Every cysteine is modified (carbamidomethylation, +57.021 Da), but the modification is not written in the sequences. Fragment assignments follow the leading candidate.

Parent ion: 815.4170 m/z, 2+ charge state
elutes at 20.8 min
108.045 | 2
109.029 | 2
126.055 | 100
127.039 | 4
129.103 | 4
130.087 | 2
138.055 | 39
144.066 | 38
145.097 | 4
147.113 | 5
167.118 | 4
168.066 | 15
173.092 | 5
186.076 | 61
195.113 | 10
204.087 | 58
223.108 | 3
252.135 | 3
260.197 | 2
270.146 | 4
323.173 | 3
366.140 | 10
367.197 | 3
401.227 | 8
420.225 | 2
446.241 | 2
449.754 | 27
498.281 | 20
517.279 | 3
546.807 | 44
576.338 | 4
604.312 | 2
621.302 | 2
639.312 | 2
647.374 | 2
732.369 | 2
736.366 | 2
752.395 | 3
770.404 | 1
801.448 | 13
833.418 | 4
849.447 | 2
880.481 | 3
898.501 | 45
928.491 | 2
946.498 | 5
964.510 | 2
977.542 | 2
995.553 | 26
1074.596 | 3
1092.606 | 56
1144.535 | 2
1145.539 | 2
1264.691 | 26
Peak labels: {"y1": 147.113, "y2": 260.197, "y5": 576.338, "y6": 647.374, "y8": 801.448, "y8²⁺": 401.227, "y9": 898.501, "y9²⁺": 449.754, "y10": 995.553, "y10²⁺": 498.281, "y11": 1092.606, "y11²⁺": 546.807, "b2": 173.092, "b3": 270.146, "b4": 367.197, "y1-H2O": 129.103, "y1-NH3": 130.087, "y10-H2O": 977.542, "y11-H2O": 1074.596, "b3-H2O": 252.135, "b5-H2O": 446.241, "a2": 145.097, "HexNAc fragment oxonium": 138.055, "HexNAc fragment oxonium": 144.066, "HexNAc-2H2O oxonium": 168.066, "HexNAc-H2O oxonium": 186.076, "HexNAc oxonium": 204.087, "HexHexNAc oxonium": 366.140, "Y0": 1264.691, "internal-PP-CO": 167.118, "internal-PP": 195.113, "internal-PPGA": 323.173, "internal-PPPGA": 420.225, "internal-PPPPGA": 517.279}
Proposed sequence: TAPPPPGASQTIK + O-linked sugar of composition HexNAc1Hex1 (+365.132 Da) (site open) (90%)
Precursor neutral mass: 1628.819 Da

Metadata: The sample material stems from Equus caballus. Sample details: material: synovial fluid; extract: native (no depletion). For digestion, trypsin was used. Measured on Q Exactive.